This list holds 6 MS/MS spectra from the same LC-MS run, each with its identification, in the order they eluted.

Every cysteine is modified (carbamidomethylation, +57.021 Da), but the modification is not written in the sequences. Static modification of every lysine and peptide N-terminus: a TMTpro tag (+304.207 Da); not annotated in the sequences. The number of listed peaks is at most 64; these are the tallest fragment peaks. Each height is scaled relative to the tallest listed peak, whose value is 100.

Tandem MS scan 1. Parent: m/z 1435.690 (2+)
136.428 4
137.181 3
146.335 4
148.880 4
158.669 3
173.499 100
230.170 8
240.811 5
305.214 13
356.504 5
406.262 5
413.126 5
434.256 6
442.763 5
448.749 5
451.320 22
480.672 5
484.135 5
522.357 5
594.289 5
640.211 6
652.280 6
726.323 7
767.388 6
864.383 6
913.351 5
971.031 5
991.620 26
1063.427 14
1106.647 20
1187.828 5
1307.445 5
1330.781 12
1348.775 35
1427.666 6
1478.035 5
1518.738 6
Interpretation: ECCHGDLLECADDRAELAK
Match probability: 0.90
Formula: C105[13C]14H194N30[15N]4O41S3 | Calculated mass: 2869.3654 Da | Matched intensity: 31% | Order not shown by the fragments: C3-D6, L7-D12, R14-L17
Ions assigned: 451.320: y1, 522.357: y2, 991.620: y6, 1106.647: y7, 434.256: b1, 594.289: b2, 1063.427: b6, 406.262: a1, 726.323: a3, 305.214: tag ion

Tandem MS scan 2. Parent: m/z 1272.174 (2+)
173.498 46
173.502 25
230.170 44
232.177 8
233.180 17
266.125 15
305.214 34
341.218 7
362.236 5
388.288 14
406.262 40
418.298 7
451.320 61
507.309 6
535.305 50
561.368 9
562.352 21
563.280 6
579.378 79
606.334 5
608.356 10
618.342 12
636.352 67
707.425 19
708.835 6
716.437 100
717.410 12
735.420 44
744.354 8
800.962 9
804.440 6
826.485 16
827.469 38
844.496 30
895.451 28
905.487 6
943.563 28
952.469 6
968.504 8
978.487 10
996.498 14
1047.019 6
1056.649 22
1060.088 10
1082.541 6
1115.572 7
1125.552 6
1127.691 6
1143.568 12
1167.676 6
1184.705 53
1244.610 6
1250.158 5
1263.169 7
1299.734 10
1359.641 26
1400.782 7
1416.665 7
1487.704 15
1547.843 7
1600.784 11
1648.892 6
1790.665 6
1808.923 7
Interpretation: TETVCTFTDGALVQHQK
Match probability: 0.99
Formula: C98[13C]14H181N25[15N]4O35S | Calculated mass: 2542.3347 Da | Matched intensity: 80% | Order not shown by the fragments: none
Ions assigned: 451.320: y1, 579.378: y2, 716.437: y3, 844.496: y4, 943.563: y5, 1056.649: y6, 1127.691: y7, 1184.705: y8, 1299.734: y9, 1400.782: y10, 1547.843: y11, 1648.892: y12, 1808.923: y13, 406.262: b1, 535.305: b2, 636.352: b3, 735.420: b4, 895.451: b5, 996.498: b6, 1143.568: b7, 1244.610: b8, 1359.641: b9, 1416.665: b10, 1487.704: b11, 1600.784: b12, 1047.019: b16++, 561.368: y2-H2O, 562.352: y2-NH3, 826.485: y4-H2O, 827.469: y4-NH3, 1167.676: y8-NH3, 618.342: b3-H2O, 717.410: b4-H2O, 978.487: b6-H2O, 1125.552: b7-H2O, 507.309: a2, 608.356: a3, 707.425: a4, 968.504: a6, 1115.572: a7, 1263.169: prec-H2O++, 266.125: internal-QH, 341.218: internal-LVQ, 305.214: tag ion

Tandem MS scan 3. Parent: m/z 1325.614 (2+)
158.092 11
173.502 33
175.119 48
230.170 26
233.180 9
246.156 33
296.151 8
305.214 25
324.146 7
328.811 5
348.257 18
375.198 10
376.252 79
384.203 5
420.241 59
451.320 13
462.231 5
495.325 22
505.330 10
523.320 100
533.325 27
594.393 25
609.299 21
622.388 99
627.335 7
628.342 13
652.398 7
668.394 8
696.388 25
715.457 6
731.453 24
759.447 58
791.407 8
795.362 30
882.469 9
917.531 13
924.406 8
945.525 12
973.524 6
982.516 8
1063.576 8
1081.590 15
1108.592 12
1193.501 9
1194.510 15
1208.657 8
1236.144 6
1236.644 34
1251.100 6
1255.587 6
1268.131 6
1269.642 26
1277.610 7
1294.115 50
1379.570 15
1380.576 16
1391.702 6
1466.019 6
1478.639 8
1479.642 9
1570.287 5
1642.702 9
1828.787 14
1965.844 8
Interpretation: AFVHWYVGEGM[+15.9949]EEGEFSEAR
Match probability: 0.99
Formula: C113[13C]7H169N27[15N]2O37S | Calculated mass: 2649.2130 Da | Matched intensity: 59% | Order not shown by the fragments: V7-E12, G14-E15
Ions assigned: 175.119: y1, 246.156: y2, 375.198: y3, 462.231: y4, 609.299: y5, 795.362: y7, 924.406: y8, 376.252: b1, 523.320: b2, 622.388: b3, 759.447: b4, 945.525: b5, 1108.592: b6, 158.092: y1-NH3, 1193.501: y11-CH4SO, 1379.570: y13-CH4SO, 1478.639: y14-CH4SO, 348.257: a1, 495.325: a2, 594.393: a3, 731.453: a4, 917.531: a5, 296.151: internal-HW-CO, 324.146: internal-HW, 384.203: internal-FVH, 305.214: tag ion, 1380.576: y13-CH4SO M+1, 1479.642: y14-CH4SO M+1

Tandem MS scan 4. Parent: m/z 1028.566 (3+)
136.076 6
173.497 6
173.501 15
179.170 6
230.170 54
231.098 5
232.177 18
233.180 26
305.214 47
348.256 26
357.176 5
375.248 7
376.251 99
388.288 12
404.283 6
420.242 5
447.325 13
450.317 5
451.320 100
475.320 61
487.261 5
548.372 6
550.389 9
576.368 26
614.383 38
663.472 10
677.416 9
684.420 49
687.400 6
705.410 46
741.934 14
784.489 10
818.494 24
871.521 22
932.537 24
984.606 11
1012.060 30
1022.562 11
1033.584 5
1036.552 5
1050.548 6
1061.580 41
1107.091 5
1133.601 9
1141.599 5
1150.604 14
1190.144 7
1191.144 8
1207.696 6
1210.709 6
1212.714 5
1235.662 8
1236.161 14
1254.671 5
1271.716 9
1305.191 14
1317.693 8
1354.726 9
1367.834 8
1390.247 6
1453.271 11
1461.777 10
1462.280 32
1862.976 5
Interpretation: AVTELNEPLSNEDRNLLSVAYK
Match probability: 0.99
Formula: C123[13C]14H225N31[15N]4O44 | Calculated mass: 3082.6796 Da | Matched intensity: 75% | Order not shown by the fragments: P8-L9, S10-E12, R14-L16, V19-A20
Ions assigned: 451.320: y1, 614.383: y2, 784.489: y4, 871.521: y5, 984.606: y6, 1367.834: y9, 684.420: y9++, 741.934: y10++, 1012.060: y15++, 1133.601: y17++, 1190.144: y18++, 1254.671: y19++, 1305.191: y20++, 1354.726: y21++, 376.251: b1, 475.320: b2, 576.368: b3, 705.410: b4, 818.494: b5, 932.537: b6, 1061.580: b7, 1271.716: b9, 1050.548: b16++, 1107.091: b17++, 1150.604: b18++, 1235.662: b20++, 687.400: b4-H2O, 1141.599: b8-NH3, 1191.144: b19-H2O++, 348.256: a1, 447.325: a2, 548.372: a3, 677.416: a4, 1033.584: a7, 1022.562: prec-H2O+++, 231.098: internal-TE, 357.176: internal-ELN, 136.076: immonium Y, 305.214: tag ion, 1236.161: b20++ M+1

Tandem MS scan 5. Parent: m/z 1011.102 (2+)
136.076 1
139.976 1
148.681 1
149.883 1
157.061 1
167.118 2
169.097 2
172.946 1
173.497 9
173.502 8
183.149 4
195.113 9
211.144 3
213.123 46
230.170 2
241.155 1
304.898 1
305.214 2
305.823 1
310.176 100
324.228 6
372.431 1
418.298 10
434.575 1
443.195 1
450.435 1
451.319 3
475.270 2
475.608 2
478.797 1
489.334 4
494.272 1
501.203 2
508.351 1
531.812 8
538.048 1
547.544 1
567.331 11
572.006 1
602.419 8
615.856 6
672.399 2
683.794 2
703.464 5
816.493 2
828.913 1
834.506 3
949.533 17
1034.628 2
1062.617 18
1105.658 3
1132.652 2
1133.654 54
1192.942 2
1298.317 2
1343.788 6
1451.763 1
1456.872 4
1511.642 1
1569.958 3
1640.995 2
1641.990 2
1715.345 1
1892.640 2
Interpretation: IALTMDLAPLLLAAPPP
Match probability: 0.99
Formula: C89[13C]7H162N18[15N]2O24S | Calculated mass: 2020.1967 Da | Matched intensity: 77% | Order not shown by the fragments: P9-L10
Ions assigned: 213.123: y2, 310.176: y3, 418.298: b1, 489.334: b2, 602.419: b3, 703.464: b4, 834.506: b5, 949.533: b6, 1062.617: b7, 1133.654: b8, 1343.788: b10, 1456.872: b11, 1569.958: b12, 1640.995: b13, 195.113: y2-H2O, 816.493: b5-H2O, 1034.628: a7, 1105.658: a8, 169.097: internal-AP, 183.149: internal-PL-CO, 211.144: internal-PL, 324.228: internal-PLL, 508.351: internal-PLLLA, 305.214: tag ion, 1641.990: b13 M+1

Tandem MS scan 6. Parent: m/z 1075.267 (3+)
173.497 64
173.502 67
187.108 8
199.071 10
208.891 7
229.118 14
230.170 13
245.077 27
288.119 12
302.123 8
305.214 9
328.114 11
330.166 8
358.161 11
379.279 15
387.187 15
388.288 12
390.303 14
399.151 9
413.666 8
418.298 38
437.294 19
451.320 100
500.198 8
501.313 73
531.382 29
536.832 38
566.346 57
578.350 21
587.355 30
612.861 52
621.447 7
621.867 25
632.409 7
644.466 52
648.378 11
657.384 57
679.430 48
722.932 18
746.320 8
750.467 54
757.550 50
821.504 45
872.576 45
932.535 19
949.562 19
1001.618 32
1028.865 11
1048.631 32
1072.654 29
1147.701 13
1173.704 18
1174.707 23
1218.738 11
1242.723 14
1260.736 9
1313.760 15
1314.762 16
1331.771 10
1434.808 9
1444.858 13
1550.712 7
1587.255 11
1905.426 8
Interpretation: ILLLDEATSALDTESEAVVQAALDK
Match probability: 0.99
Formula: C129[13C]14H241N29[15N]4O49 | Calculated mass: 3222.7732 Da | Matched intensity: 59% | Order not shown by the fragments: D12-E14, S15-E16
Ions assigned: 451.320: y1, 566.346: y2, 679.430: y3, 750.467: y4, 821.504: y5, 949.562: y6, 1048.631: y7, 1147.701: y8, 1218.738: y9, 1434.808: y11, 418.298: b1, 531.382: b2, 644.466: b3, 757.550: b4, 872.576: b5, 1001.618: b6, 1072.654: b7, 1173.704: b8, 1260.736: b9, 1331.771: b10, 1444.858: b11, 932.535: y6-NH3, 1242.723: b9-H2O, 1313.760: b10-H2O, 390.303: a1, 229.118: internal-LD, 245.077: internal-DE, 288.119: internal-SEA, 330.166: internal-LDT, 358.161: internal-LDE, 387.187: internal-SALD, 305.214: tag ion, 1174.707: b8 M+1, 1314.762: b10-H2O M+1

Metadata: The sample comes from Rattus norvegicus. The sample: material: whole brain. Proteins were cut into peptides with trypsin. MS2 spectra: HCD, acquired on Orbitrap Fusion.